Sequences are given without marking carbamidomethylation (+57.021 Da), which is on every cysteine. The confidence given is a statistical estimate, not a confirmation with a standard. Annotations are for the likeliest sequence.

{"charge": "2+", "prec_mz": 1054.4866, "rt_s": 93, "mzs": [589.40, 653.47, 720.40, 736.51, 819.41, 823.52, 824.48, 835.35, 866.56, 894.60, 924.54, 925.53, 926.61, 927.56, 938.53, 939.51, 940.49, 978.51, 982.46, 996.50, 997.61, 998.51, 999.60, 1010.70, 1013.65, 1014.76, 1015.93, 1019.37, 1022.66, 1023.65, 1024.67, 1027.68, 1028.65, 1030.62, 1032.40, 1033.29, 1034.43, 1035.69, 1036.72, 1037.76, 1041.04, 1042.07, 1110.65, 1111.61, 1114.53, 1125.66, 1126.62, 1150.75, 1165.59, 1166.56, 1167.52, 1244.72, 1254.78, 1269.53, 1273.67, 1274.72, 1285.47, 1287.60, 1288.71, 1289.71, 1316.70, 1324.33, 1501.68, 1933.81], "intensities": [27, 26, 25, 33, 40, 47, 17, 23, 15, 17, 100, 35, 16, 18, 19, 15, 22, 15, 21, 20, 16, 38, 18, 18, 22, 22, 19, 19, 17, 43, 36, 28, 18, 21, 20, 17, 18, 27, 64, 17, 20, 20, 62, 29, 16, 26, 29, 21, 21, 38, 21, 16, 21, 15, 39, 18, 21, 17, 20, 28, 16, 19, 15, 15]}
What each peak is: 589.40 = y5; 736.51 = y6; 823.52 = y7; 924.54 = y8; 1023.65 = y9; 1110.65 = y10; 1273.67 = y11; 894.60 = y17++; 835.35 = b8; 998.51 = b9; 1933.81 = b18; 1166.56 = b11-H2O; 1501.68 = b14-H2O; 824.48 = y7 M+1; 925.53 = y8 M+1; 999.60 = b9 M+1; 1111.61 = y10 M+1; 1167.52 = b11-H2O M+1; 1274.72 = y11 M+1
Candidate: (+27.99)-EYGVGSDVYSVTSFTELAR 85%
Modified residues: formylation on the N-terminus

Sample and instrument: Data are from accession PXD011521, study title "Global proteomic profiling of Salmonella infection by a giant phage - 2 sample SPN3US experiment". The proteins were cleaved with trypsin. Data acquired on LTQ Orbitrap Velos. Fragment m/z values are accurate only to about 0.5.